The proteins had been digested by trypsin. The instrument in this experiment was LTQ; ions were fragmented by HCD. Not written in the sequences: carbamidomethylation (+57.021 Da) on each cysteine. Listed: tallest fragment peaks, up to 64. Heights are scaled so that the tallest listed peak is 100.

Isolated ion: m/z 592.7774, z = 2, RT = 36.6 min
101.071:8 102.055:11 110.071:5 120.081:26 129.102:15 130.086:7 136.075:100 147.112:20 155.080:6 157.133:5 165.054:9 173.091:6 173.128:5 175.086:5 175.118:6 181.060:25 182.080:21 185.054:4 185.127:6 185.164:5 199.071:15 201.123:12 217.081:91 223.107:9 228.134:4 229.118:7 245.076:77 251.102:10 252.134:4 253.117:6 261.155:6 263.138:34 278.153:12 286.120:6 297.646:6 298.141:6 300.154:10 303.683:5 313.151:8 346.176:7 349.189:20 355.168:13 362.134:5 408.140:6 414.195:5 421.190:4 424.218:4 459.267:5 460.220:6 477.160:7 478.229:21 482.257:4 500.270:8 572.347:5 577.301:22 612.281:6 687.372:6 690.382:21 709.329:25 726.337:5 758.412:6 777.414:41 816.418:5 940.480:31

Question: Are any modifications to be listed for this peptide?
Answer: No, none to report.

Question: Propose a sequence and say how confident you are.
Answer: DEYSLVEAMK
ID confidence: 0.99
Close rivals: none

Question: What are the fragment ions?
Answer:
mz,ion
102.055,immonium E
129.102,y1-H2O
130.086,y1-NH3
136.075,immonium Y
147.112,y1
173.128,int SL-CO
201.123,int SL
217.081,a2
223.107,int YS-CO
229.118,int VE
245.076,b2
251.102,int YS
278.153,y2
300.154,int VEA
349.189,y3
408.140,b3
460.220,y4-H2O
477.160,b4-H2O
478.229,y4
577.301,y5
690.382,y6
777.414,y7
940.480,y8

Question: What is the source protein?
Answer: ATP-citrate synthase beta chain protein 1 (ACLB-1, Q9C522), residues 236 to 245 (not unique: other genes encoding it, 1).

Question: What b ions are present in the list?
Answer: b2 and b3.